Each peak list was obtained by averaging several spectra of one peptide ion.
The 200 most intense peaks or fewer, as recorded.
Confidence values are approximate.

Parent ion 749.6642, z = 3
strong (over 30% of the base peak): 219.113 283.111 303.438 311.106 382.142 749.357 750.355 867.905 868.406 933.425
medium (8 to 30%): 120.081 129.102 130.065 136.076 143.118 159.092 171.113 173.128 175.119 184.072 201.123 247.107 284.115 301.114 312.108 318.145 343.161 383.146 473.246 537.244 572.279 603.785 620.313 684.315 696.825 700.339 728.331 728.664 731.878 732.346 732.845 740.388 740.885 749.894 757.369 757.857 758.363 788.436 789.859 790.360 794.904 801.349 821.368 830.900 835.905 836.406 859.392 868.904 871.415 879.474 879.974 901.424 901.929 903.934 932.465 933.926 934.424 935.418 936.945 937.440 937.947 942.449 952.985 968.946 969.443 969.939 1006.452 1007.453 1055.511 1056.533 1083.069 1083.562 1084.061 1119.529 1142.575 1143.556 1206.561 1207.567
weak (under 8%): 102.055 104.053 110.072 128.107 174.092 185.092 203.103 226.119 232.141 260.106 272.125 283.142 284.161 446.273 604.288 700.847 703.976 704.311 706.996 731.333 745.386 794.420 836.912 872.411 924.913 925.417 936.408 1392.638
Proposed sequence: M(+15.99)YAMGVDAWSLANHFSQM(+15.99)R
Confidence: 0.99
Theoretical neutral mass: 2245.9707 Da | Protein match: Penicillin-binding protein activator LpoA (lpoA, P45464) | Protein positions: 620-638 | Order taken from the database: M1-Y2, G5-V6, A12-N13, S16-M18
Fragment assignments:
- y1, 175.119
- y4, 537.244
- y5, 684.315
- y6, 821.368
- y8, 1006.452
- y9, 1119.529
- y10, 1206.561
- y10++, 603.785
- y11, 1392.638
- y11++, 696.825
- y12++, 732.346
- y13++, 789.859
- y15++, 867.905
- y16++, 933.425
- y17++, 968.946
- b2, 311.106
- b3, 382.142
- y4-CH4SO, 473.246
- y5-CH4SO, 620.313
- y6-CH4SO, 757.369
- y7-CH4SO, 871.415
- y8-CH4SO, 942.449
- y10-CH4SO, 1142.575
- y12-CH4SO++, 700.339
- y13-CH4SO++, 757.857
- y15-CH4SO++, 835.905
- y15-NH3++, 859.392
- y16-CH4SO++, 901.424
- y16-NH3++, 924.913
- y17-CH4SO++, 936.945
- b2-CH4SO, 247.107
- b3-CH4SO, 318.145
- a2, 283.111
- prec-CH4SO+++, 728.331
- SL-CO internal, 173.128
- SL internal, 201.123
- AMG internal, 260.106
- GVD internal, 272.125
- GVDA internal, 343.161
- imm. M, 104.053
- imm. H, 110.072
- imm. F, 120.081
- imm. Y, 136.076
- imm. W, 159.092
- a2 isotope, 284.115
- b2 isotope, 312.108
- b3 isotope, 383.146
- y10++ isotope, 604.288
- y12-CH4SO++ isotope, 700.847
- prec-CH4SO+++ isotope, 728.664
- y12++ isotope, 732.845
- y13-CH4SO++ isotope, 758.363
- y13++ isotope, 790.360
- y15-CH4SO++ isotope, 836.406
- y15-CH4SO++ 2nd isotope, 836.912
- y15++ isotope, 868.406
- y15++ 2nd isotope, 868.904
- y7-CH4SO isotope, 872.411
- y16-CH4SO++ isotope, 901.929
- y16-NH3++ isotope, 925.417
- y16++ isotope, 933.926
- y16++ 2nd isotope, 934.424
- y17-CH4SO++ isotope, 937.440
- y17-CH4SO++ 2nd isotope, 937.947
- y17++ isotope, 969.443
- y17++ 2nd isotope, 969.939
- y8 isotope, 1007.453
- y10 isotope, 1207.567

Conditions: Taxonomy: Escherichia coli. Frag. method: HCD.